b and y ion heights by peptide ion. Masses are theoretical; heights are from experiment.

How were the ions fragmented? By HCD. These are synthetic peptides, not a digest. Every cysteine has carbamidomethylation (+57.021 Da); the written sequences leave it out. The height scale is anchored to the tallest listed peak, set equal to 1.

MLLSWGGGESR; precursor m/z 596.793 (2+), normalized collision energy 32
<peaks>
> 175.1190[0.100] y1
> 245.1318[0.820] b2
> 262.1510[0.150] y2
> 358.2159[0.120] b3
> 374.6723[0.050] y7 2+
> 418.1883[0.020] y8 2+
> 445.2479[0.080] b4
> 448.2150[0.030] y4
> 474.7303[0.010] y9 2+
> 505.2365[0.150] y5
> 531.2723[0.020] y10 2+
> 562.2579[0.820] y6
> 745.3702[0.010] b7
> 748.3373[0.530] y7
> 835.3693[1.000] y8
> 931.4342[0.060] b9
> 948.4534[0.690] y9
> 1061.5375[0.090] y10
</peaks>

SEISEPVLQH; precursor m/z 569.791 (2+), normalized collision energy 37
<peaks>
> 156.0768[0.420] y1
> 217.0819[1.000] b2
> 284.1353[0.150] y2
> 297.1739[0.040] y5 2+
> 330.1660[0.090] b3
> 397.2194[0.260] y3
> 417.1980[0.020] b4
> 496.2878[0.040] y4
> 593.3406[0.440] y5
> 809.4152[0.120] y7
> 922.4993[0.040] y8
</peaks>

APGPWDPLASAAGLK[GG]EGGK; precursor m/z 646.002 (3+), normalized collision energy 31
<peaks>
> 131.0815[0.050] y3 2+
> 147.1128[0.050] y1
> 169.0972[0.080] b2
> 204.1343[0.040] y2
> 226.1186[0.030] b3
> 261.1557[0.140] y3
> 316.6718[0.020] y5 2+
> 373.2138[0.080] y6 2+
> 390.1983[0.210] y4
> 401.7245[0.150] y7 2+
> 437.2431[0.250] y8 2+
> 472.7616[0.120] y9 2+
> 509.2507[0.080] b5
> 516.2776[0.080] y10 2+
> 551.7962[0.040] y11 2+
> 624.2776[0.260] b6
> 632.3362[0.440] y5
> 656.8646[0.100] y13 2+
> 714.3781[0.020] y14 2+
> 721.3304[0.230] b7
> 745.4203[0.230] y6
> 802.4418[1.000] y7
> 807.4177[0.030] y15 2+
> 834.4145[0.470] b8
> 838.4255[0.020] b16 2+
> 855.9441[0.080] y16 2+
> 873.4789[0.660] y8
> 884.4548[0.090] y17 2+
> 905.4516[0.290] b9
> 944.5160[0.200] y9
> 992.4836[0.150] b10
> 1031.5480[0.260] y10
> 1063.5208[0.110] b11
> 1102.5851[0.140] y11
> 1134.5579[0.030] b12
> 1191.5793[0.070] b13
> 1312.7219[0.040] y13
</peaks>

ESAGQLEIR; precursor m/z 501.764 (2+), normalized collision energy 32
<peaks>
> 175.1190[0.320] y1
> 217.0819[0.120] b2
> 288.2030[0.650] y2
> 329.6978[0.030] y5 2+
> 358.2085[0.020] y6 2+
> 393.7271[0.020] y7 2+
> 417.2456[0.620] y3
> 530.3297[1.000] y4
> 658.3882[0.240] y5
> 715.4097[0.700] y6
> 786.4468[0.440] y7
> 873.4789[0.080] y8
</peaks>

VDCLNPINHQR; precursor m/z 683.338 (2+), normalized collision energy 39
<peaks>
> 175.1190[0.290] y1
> 215.1026[0.140] b2
> 303.1775[0.120] y2
> 375.1333[0.330] b3
> 382.7117[0.070] y6 2+
> 440.2365[0.140] y3
> 554.2794[0.210] y4
> 576.2905[0.020] y9 2+
> 667.3634[0.080] y5
> 764.4162[1.000] y6
> 878.4591[0.400] y7
> 991.5432[0.110] y8
> 1151.5739[0.030] y9
> 1266.6008[0.040] y10
</peaks>

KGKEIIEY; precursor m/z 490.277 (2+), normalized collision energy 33
<peaks>
> 182.0812[1.000] y1
> 186.1237[0.076] b2
> 278.6763[0.033] b5 2+
> 311.1237[0.076] y2
> 314.2187[0.120] b3
> 335.2183[0.054] b6 2+
> 399.7396[0.076] b7 2+
> 424.2078[0.022] y3
> 443.2613[0.109] b4
> 556.3453[0.424] b5
> 669.4294[0.380] b6
> 798.4720[0.228] b7
> 851.4509[0.043] y7
</peaks>

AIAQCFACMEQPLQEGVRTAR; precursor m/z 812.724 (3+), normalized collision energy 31
<peaks>
> 175.1190[0.170] y1
> 185.1284[0.410] b2
> 256.1656[0.110] b3
> 330.2010[0.030] y6 2+
> 347.2037[0.030] y3
> 384.2242[0.040] b4
> 458.7516[0.030] y8 2+
> 544.2548[0.040] b5
> 563.8200[0.250] y10 2+
> 627.8493[0.180] y11 2+
> 659.3947[0.080] y6
> 692.3706[0.150] y12 2+
> 757.8908[0.290] y13 2+
> 762.3604[0.030] b7
> 837.9061[0.590] y14 2+
> 873.4247[0.750] y15 2+
> 946.9589[0.690] y16 2+
> 1026.9742[1.000] y17 2+
> 1091.0035[0.220] y18 2+
> 1126.5221[0.480] y19 2+
</peaks>

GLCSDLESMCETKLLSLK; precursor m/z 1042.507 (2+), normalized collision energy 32
<peaks>
> 147.1128[0.400] y1
> 171.1128[0.220] b2
> 260.1969[0.240] y2
> 331.1435[0.460] b3
> 347.2289[0.800] y3
> 460.3130[0.430] y4
> 533.2025[0.410] b5
> 573.3970[0.340] y5
> 646.2865[0.180] b6
> 655.3464[0.140] y11 2+
> 701.4920[0.180] y6
> 775.3291[0.110] b7
> 776.4097[0.130] y13 2+
> 802.5397[0.250] y7
> 862.3611[0.080] b8
> 877.4391[0.110] y15 2+
> 931.5823[0.190] y8
> 957.4545[0.300] y16 2+
> 1091.6129[0.540] y9
> 1222.6534[0.450] y10
> 1282.4749[0.060] b11
> 1309.6854[1.000] y11
> 1438.7280[0.740] y12
> 1551.8121[0.250] y13
> 1666.8390[0.120] y14
> 1737.7856[0.110] b15
> 1753.8711[0.230] y15
</peaks>

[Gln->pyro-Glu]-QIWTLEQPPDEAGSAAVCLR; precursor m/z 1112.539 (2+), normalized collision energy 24
<peaks>
> 175.1190[0.050] y1
> 288.2030[0.030] y2
> 411.2027[0.030] b3
> 448.2337[0.130] y3
> 512.2504[0.250] b4
> 547.3021[0.060] y4
> 618.3392[0.050] y5
> 625.3344[0.210] b5
> 671.8246[0.380] y13 2+
> 689.3763[0.020] y6
> 735.8539[0.040] y14 2+
> 754.3770[0.180] b6
> 833.4298[0.040] y8
> 882.4356[0.020] b7
> 904.4669[0.050] y9
> 979.4883[0.020] b8
> 1000.4807[0.030] y18 2+
> 1245.5892[0.070] y12
> 1342.6420[1.000] y13
> 1470.7006[0.070] y14
> 1599.7432[0.040] y15
</peaks>

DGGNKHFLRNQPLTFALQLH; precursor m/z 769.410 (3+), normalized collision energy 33
<peaks>
> 156.0768[1.000] y1
> 173.0557[0.020] b2
> 230.0771[0.030] b3
> 269.1608[0.200] y2
> 344.1201[0.030] b4
> 397.2194[0.030] y3
> 472.2150[0.010] b5
> 510.3035[0.020] y4
> 570.2889[0.030] b10 2+
> 581.3406[0.010] y5
> 634.3182[0.090] b11 2+
> 682.8445[0.020] b12 2+
> 719.4017[0.010] y12 2+
> 739.3866[0.060] b13 2+
> 756.3423[0.020] b7
> 775.9437[0.020] y13 2+
> 789.9104[0.070] b14 2+
> 829.4567[0.030] y7
> 849.4779[0.050] y14 2+
> 863.4446[0.060] b15 2+
> 898.9632[0.170] b16 2+
> 918.0074[0.060] y15 2+
> 955.5052[0.090] b17 2+
> 1019.5345[0.060] b18 2+
> 1039.5935[0.030] y9
> 1076.0765[0.020] b19 2+
> 1267.6290[0.020] b11
</peaks>

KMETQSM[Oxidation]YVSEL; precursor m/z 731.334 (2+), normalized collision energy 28
<peaks>
> 132.1019[0.190] y1
> 261.1445[0.150] y2
> 348.1765[0.460] y3
> 389.1853[0.100] b3
> 426.6831[0.140] b7 2+
> 447.2449[0.080] y4
> 490.2330[0.050] b4
> 508.2148[0.310] b8 2+
> 557.7490[0.160] b9 2+
> 601.2650[0.290] b10 2+
> 610.3083[0.040] y5
> 618.2916[0.160] b5
> 705.3236[0.080] b6
> 852.3590[0.660] b7
> 1015.4223[0.720] b8
> 1114.4907[1.000] b9
> 1201.5228[0.310] b10
> 1202.5245[0.120] y10
> 1330.5653[0.080] b11
</peaks>

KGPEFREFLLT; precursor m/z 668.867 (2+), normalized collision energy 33
<peaks>
> 120.0655[0.266] y1
> 186.1237[0.152] b2
> 233.1496[0.316] y2
> 412.2191[0.051] b4
> 422.7192[0.063] b7 2+
> 496.2534[0.316] b8 2+
> 552.7955[1.000] b9 2+
> 559.2875[0.013] b5
> 576.3084[0.076] y9 2+
> 609.3375[0.760] b10 2+
> 715.3886[0.013] b6
> 778.4457[0.038] y6
> 844.4312[0.025] b7
> 925.5142[0.114] y7
> 991.4996[0.063] b8
> 1054.5568[0.038] y8
> 1104.5836[0.177] b9
> 1151.6095[0.127] y9
> 1208.6310[0.215] y10
> 1217.6677[0.013] b10
</peaks>

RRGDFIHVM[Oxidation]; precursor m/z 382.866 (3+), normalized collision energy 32
<peaks>
> 157.1084[0.036] b2 2+
> 166.0532[0.810] y1
> 243.1326[0.964] b4 2+
> 265.1216[0.179] y2
> 313.2095[0.071] b2
> 316.6668[0.548] b5 2+
> 373.2088[0.917] b6 2+
> 402.1806[0.071] y3
> 441.7383[1.000] b7 2+
> 485.2579[0.071] b4
> 515.2646[0.036] y4
> 632.3263[0.131] b5
> 745.4104[0.322] b6
</peaks>

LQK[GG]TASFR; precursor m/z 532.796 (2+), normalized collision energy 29
<peaks>
> 175.1190[0.070] y1
> 242.1499[0.320] b2
> 322.1874[0.040] y2
> 409.2194[0.120] y3
> 412.2247[0.160] y6 2+
> 476.2540[0.210] y7 2+
> 480.2565[0.210] y4
> 484.2878[0.190] b3
> 581.3042[0.610] y5
> 585.3355[0.020] b4
> 823.4421[1.000] y6
> 951.5007[0.100] y7
</peaks>